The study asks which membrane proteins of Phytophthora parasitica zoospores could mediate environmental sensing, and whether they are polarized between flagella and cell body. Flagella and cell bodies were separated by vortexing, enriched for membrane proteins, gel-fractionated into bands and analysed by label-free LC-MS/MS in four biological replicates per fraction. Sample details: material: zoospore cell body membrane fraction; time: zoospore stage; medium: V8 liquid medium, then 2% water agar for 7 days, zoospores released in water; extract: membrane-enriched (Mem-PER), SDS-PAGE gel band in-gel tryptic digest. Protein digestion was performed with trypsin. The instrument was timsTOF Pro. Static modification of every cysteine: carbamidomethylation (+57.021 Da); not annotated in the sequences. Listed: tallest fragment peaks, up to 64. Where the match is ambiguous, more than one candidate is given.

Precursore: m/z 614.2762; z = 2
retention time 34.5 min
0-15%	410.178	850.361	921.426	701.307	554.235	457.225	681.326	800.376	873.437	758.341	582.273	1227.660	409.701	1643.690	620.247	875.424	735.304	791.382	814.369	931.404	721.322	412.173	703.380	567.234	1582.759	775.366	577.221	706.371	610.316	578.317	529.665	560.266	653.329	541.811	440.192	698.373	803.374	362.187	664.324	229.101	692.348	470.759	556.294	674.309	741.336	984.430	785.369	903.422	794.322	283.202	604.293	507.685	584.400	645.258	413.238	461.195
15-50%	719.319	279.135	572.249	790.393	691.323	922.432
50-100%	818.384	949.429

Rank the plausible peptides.
HGYVDFVMPY [almost certain, 99%]

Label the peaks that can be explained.
| m/z | ion |
|---|---|
| 279.135 | y2 |
| 410.178 | y3 |
| 457.225 | b4 |
| 572.249 | b5 |
| 719.319 | b6 |
| 818.384 | b7 |
| 409.701 | b7^2 |
| 949.429 | b8 |
| 554.235 | b5-H2O |
| 701.307 | b6-H2O |
| 800.376 | b7-H2O |
| 931.404 | b8-H2O |
| 691.323 | a6 |
| 790.393 | a7 |
| 229.101 | int. MP |

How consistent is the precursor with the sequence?
Compared with the calculated m/z (614.2788), the error amounts to -4.2 ppm.

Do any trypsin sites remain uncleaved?
Missed cleavages: none.